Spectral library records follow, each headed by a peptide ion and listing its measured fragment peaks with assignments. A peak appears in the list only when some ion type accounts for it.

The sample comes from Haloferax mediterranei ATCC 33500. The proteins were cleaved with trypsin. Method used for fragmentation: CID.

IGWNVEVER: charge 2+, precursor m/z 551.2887
72.080 46 imm(V)
86.096 1000 imm(L/I)
102.054 95 imm(E)
159.090 233 imm(W)
171.112 184 b2
244.108 144 int. GW
304.158 58 y2
357.191 57 b3
403.229 193 y3
454.212 46 b4-NH3
457.214 58 int. GWNV
457.718 212 y7-NH3++
466.237 290 y7++
471.231 55 b4
514.259 78 y4-H2O
532.267 366 y4
542.306 135 a5
570.301 88 b5
631.339 179 y5
745.381 165 y6
798.405 43 b7
931.461 144 y7
988.484 184 y8
Match confidence: 0.99

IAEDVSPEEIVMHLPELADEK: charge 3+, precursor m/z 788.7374
70.065 92 imm(P)
72.079 240 imm(V)
84.043 134 imm(E-H2O)
86.095 1000 imm(L/I)
87.097 99 imm(L/I) iso1
102.054 158 imm(E)
147.111 63 y1
157.131 267 a2
185.127 597 b2
201.087 78 int. AE
314.169 143 b3
316.115 112 int. AED
415.180 98 int. AEDV
429.200 96 b4
528.266 125 b5
575.302 51 y5
801.408 88 y7
875.443 228 y15++
914.489 62 y8
918.956 233 y16++
968.479 106 y17++
1026.007 128 y18++
1090.536 202 y19++
1126.048 85 y20++
Match confidence: 0.90